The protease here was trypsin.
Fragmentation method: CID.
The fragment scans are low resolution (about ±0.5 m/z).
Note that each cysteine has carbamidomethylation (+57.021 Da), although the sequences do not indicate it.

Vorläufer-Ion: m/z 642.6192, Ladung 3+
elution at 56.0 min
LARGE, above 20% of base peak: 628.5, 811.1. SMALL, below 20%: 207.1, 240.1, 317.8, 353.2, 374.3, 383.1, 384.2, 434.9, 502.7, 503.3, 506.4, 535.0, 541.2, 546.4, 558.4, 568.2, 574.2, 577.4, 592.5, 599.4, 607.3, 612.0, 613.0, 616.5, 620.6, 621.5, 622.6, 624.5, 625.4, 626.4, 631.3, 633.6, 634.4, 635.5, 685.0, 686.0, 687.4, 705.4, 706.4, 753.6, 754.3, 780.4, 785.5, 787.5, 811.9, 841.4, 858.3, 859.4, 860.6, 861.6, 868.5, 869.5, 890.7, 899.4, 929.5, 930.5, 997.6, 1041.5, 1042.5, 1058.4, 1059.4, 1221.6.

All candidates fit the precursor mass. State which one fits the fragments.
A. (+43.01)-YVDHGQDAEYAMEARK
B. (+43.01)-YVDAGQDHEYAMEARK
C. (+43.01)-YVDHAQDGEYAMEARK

Result: A, (+43.01)-YVDHGQDAEYAMEARK. Compare the matched b and y ions: 23 for A, 20 for B and 20 for C.

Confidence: fairly confident
Peak assignments: y14 2+ = 811.1 | y13 2+ = 753.6 | y5 = 634.4 | y12 2+ = 685.0 | y6 = 705.4 | y15 3+ = 574.2 | b9 = 1058.4 | y13 3+ = 502.7 | y9 2+ = 535.0 | y7 = 868.5 | y4 = 503.3 | y7 2+ = 434.9 | b9 iso1 = 1059.4 | y15 2+ = 860.6 | y3 = 374.3 | b7 = 858.3 | b8 = 929.5 | y6 iso1 = 706.4 | y5 iso1 = 635.5 | y7 iso1 = 869.5 | y6-H2O = 687.4 | y6 2+ = 353.2 | y5 2+ = 317.8 | b7 iso1 = 859.4 | b1 = 207.1 | y8 = 997.6 | b10 = 1221.6 | b8 iso1 = 930.5